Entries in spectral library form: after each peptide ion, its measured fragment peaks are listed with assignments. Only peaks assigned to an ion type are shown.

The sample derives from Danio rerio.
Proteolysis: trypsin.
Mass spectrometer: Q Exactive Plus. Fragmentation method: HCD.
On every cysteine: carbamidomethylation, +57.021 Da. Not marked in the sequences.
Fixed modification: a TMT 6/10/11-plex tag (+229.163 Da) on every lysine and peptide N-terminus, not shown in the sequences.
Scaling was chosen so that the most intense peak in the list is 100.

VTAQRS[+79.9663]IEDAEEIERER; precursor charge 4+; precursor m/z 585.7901
(102.054 6) imm(E)
(112.086 3) imm(R-NH3)
(175.117 11) y1
(230.169 5) cleaved tag
(230.634 7) y3(2+)
(304.160 2) y2
(329.237 3) b1
(351.697 10) y5(2+)
(393.244 6) b5(2+)
(416.218 9) y6(2+)
(427.754 8) b6-H3PO4(2+)
(430.285 3) b2
(443.235 2) y3-NH3
(484.295 3) b7-H3PO4(2+)
(501.321 4) b3
(516.258 18) y8(2+)
(561.294 100) precursor-H3PO4(4+)
(561.544 80) precursor-H3PO4(4+) M+1
(572.277 5) y4-NH3
(573.772 5) y9(2+)
(581.285 8) precursor-H2O(4+)
(581.536 4) precursor-NH3(4+)
(597.806 2) b8(2+)
(606.330 10) b9-H3PO4(2+)
(629.379 3) b4
(638.291 7) y10(2+)
(641.849 3) b10-H3PO4(2+)
(655.318 5) b9(2+)
(685.359 3) y5-NH3
(690.838 3) b10(2+)
(694.833 6) y11(2+)
(706.368 4) b11-H3PO4(2+)
(729.344 10) y12-H3PO4(2+)
(755.359 4) b11(2+)
(770.891 4) b12-H3PO4(2+)
(814.399 2) y6-NH3
(819.884 2) b12(2+)
How sure: 99%